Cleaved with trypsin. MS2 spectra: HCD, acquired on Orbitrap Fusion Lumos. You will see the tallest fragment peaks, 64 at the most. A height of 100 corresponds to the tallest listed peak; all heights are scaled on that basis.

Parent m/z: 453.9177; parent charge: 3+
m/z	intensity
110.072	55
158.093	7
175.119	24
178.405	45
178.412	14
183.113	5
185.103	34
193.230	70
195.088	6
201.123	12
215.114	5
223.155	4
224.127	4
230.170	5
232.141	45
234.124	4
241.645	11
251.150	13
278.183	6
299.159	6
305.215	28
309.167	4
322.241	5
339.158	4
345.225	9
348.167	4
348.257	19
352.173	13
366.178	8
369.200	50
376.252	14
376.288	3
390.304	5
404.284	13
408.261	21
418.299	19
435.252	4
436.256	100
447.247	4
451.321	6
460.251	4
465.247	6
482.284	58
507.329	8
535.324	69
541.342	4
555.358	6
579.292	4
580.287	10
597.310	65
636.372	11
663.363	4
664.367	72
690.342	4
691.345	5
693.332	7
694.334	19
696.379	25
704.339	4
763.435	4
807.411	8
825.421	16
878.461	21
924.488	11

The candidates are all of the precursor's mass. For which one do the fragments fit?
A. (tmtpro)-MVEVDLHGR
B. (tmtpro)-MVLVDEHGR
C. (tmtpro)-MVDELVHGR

Option A, (tmtpro)-MVEVDLHGR. Matched b and y ion counts: 16 for A, 8 for B and 8 for C.

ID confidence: 99%
Matched peaks: 175.119 -> y1 | 232.141 -> y2 | 369.200 -> y3 | 185.103 -> y3++ | 482.284 -> y4 | 241.645 -> y4++ | 597.310 -> y5 | 299.159 -> y5++ | 696.379 -> y6 | 825.421 -> y7 | 924.488 -> y8 | 436.256 -> b1 | 535.324 -> b2 | 664.367 -> b3 | 763.435 -> b4 | 878.461 -> b5 | 158.093 -> y1-NH3 | 215.114 -> y2-NH3 | 352.173 -> y3-NH3 | 580.287 -> y5-NH3 | 807.411 -> y7-H2O | 408.261 -> a1 | 507.329 -> a2 | 636.372 -> a3 | 195.088 -> int(HG) | 223.155 -> int(LH-CO) | 251.150 -> int(LH) | 366.178 -> int(DLH) | 465.247 -> int(VDLH) | 110.072 -> imm(H) | 305.215 -> whole tag